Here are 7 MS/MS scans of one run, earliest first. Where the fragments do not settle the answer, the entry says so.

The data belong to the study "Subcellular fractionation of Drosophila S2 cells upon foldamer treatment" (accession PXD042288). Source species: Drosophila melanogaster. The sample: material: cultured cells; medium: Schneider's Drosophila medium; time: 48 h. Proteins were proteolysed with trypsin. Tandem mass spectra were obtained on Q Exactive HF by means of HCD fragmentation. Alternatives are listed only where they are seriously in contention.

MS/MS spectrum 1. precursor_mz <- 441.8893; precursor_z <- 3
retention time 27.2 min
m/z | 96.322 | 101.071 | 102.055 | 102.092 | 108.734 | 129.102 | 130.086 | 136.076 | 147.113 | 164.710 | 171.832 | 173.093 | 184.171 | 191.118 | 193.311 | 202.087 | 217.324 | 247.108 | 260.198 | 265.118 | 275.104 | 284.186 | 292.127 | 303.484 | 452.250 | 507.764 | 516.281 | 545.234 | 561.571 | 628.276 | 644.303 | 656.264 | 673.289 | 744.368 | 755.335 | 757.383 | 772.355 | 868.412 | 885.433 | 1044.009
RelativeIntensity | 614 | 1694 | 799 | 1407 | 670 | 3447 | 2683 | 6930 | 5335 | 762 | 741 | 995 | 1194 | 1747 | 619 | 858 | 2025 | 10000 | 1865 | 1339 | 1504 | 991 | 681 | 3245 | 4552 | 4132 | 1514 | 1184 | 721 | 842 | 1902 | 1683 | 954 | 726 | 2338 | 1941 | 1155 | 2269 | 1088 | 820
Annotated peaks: -
What it could be: not identified
Precursor neutral mass: 1322.646 Da

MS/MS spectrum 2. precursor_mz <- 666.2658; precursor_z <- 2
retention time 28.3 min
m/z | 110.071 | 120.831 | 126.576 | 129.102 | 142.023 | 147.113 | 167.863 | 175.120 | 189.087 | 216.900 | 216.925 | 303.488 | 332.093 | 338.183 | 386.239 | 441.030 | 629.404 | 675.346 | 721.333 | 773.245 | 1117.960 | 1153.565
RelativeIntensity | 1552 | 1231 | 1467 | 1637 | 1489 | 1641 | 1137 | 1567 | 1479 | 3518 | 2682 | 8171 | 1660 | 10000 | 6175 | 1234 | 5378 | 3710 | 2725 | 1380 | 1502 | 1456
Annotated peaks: -
What it could be: none found
Precursor neutral mass: 1330.517 Da

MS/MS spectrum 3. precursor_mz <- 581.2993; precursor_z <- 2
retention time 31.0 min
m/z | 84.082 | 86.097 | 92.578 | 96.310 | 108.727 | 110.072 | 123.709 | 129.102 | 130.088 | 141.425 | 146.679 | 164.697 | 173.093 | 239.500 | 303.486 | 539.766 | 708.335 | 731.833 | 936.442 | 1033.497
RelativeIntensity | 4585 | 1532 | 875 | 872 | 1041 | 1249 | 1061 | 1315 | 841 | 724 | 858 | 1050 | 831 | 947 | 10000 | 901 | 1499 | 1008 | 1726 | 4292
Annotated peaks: 708.34 y5, 936.44 y7 +DL, 1033.50 y8 +P, 84.08 imm K-NH3, 86.10 imm L/I
What it could be: {"KPDLFEEQR": "90%"}
Chemical formula: C51H80N14O17; Taxon: Drosophila melanogaster; Precursor neutral mass: 1160.584 Da; Order not fixed by the main ion series: D3-L4, F5-R9

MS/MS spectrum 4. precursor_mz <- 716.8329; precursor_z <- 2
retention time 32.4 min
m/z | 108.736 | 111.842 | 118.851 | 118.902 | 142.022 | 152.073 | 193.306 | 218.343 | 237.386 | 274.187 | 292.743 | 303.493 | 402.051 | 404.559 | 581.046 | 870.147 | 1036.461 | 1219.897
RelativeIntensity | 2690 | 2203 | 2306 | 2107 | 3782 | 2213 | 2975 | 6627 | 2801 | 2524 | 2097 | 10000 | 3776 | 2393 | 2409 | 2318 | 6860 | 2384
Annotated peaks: -
What it could be: unidentified
Precursor neutral mass: 1431.651 Da

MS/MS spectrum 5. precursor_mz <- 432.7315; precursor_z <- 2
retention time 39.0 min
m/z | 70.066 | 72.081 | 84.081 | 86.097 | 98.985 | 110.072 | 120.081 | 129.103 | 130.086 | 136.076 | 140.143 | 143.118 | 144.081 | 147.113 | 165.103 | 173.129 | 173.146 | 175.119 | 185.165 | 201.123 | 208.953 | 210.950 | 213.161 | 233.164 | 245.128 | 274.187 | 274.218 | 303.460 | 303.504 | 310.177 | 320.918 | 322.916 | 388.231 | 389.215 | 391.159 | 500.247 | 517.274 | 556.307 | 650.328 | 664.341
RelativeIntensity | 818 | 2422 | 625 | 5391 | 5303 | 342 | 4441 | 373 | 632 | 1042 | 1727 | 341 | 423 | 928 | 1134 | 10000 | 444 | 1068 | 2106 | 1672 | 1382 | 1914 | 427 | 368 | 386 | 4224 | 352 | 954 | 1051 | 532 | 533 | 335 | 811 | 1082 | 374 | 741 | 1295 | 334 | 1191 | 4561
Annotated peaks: 175.12 y1 +R, 274.19 y2 +V, 389.22 y3 +D, 517.27 y4 +Q, 664.34 y5 +F, 201.12 b2 +SI, 500.25 y4-NH3, 173.13 a2, 391.16 int. FQD, 72.08 imm V, 86.10 imm L/I, 120.08 imm F
What it could be: {"SIFQDVR": "90%"}
Chemical formula: C38H61N11O12; Precursor neutral mass: 863.448 Da; Order not fixed by the main ion series: S1-I2

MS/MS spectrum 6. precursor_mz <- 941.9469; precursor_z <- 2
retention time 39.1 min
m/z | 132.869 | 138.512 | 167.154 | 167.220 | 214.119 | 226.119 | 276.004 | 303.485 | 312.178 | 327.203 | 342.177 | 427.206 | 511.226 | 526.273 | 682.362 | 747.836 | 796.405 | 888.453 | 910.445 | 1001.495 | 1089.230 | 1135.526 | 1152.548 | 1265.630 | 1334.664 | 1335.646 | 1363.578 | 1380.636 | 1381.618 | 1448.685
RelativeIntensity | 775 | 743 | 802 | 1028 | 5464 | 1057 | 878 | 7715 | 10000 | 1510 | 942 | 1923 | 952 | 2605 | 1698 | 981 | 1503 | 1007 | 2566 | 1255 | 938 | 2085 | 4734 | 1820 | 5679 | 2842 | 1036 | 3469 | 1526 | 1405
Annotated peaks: -
What it could be: no confident match
Precursor neutral mass: 1881.879 Da

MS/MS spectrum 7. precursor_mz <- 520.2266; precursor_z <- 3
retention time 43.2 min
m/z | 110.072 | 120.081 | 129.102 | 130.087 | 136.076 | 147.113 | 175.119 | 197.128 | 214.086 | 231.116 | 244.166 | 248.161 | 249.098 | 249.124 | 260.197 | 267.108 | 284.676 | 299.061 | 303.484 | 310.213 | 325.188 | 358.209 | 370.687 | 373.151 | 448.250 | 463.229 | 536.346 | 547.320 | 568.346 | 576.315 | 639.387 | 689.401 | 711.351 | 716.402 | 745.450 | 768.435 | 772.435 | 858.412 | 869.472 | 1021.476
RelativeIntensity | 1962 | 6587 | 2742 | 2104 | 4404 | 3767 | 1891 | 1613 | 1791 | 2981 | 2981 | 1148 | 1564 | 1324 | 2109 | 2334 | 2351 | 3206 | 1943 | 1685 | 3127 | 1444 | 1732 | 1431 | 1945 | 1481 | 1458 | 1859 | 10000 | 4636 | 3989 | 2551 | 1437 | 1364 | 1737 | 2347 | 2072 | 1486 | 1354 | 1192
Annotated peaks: 147.11 y1 +K, 248.16 y2 +T, 711.35 y5 +YHY, 858.41 y6 +F, 1021.48 y7 +Y, 129.10 y1-H2O, 130.09 y1-NH3, 373.15 b3-H2O, 249.12 a2, 110.07 imm H, 120.08 imm F, 136.08 imm Y
What it could be: {"EFNM[+15.9949]YFYHYTK": "95%"}
Chemical formula: C75H95N15O20S; Taxon: Drosophila melanogaster; Precursor neutral mass: 1557.658 Da; Order not fixed by the main ion series: E1-M4, Y7-Y9